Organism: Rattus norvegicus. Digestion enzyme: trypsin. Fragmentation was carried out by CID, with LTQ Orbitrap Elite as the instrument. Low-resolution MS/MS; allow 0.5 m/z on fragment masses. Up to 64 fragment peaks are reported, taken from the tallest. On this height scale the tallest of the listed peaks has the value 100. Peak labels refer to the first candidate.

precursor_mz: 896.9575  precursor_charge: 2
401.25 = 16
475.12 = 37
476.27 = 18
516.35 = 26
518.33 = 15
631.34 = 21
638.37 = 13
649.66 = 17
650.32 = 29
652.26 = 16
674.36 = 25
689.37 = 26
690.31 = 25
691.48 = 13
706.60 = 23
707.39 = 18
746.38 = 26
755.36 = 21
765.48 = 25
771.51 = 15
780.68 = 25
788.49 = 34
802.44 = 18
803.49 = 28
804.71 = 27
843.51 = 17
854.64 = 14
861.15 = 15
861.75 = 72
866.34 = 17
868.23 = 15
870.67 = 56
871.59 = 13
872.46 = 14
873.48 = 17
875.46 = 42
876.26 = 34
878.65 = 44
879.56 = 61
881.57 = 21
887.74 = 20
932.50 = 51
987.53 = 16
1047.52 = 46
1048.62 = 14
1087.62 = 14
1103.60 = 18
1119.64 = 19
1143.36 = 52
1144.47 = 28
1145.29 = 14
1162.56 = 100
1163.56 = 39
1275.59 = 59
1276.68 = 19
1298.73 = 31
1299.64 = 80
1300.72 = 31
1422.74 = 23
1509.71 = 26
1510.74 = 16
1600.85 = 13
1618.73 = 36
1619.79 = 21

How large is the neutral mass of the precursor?
Computed: 1791.900 Da. Method: (m/z − 1.00728) × 2.

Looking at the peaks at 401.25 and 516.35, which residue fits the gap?
The observed gap, 115.10, agrees with the residue mass of aspartate (D), 115.03.

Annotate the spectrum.
| m/z | ion |
|---|---|
| 401.25 | y3 |
| 516.35 | y4 |
| 674.36 | y6 |
| 788.49 | y7 |
| 875.46 | y8 |
| 932.50 | y9 |
| 1047.52 | y10 |
| 1162.56 | y11 |
| 1275.59 | y12 |
| 638.37 | y12^2 |
| 1422.74 | y13 |
| 1509.71 | y14 |
| 755.36 | y14^2 |
| 518.33 | b5 |
| 631.34 | b6 |
| 746.38 | b7 |
| 1119.64 | b11 |
| 1618.73 | b16 |
| 771.51 | y7-17 |
| 843.51 | b8-18 |
| 987.53 | b10-18 |
| 1600.85 | b16-18 |
| 1048.62 | y10 M+1 |
| 1163.56 | y11 M+1 |
| 1276.68 | y12 M+1 |
| 1510.74 | y14 M+1 |
| 1619.79 | b16 M+1 |

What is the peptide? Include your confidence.
IAVSFLDDGSNSADLIR, 0.99

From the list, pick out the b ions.
b5, b6, b7, b11 and b16.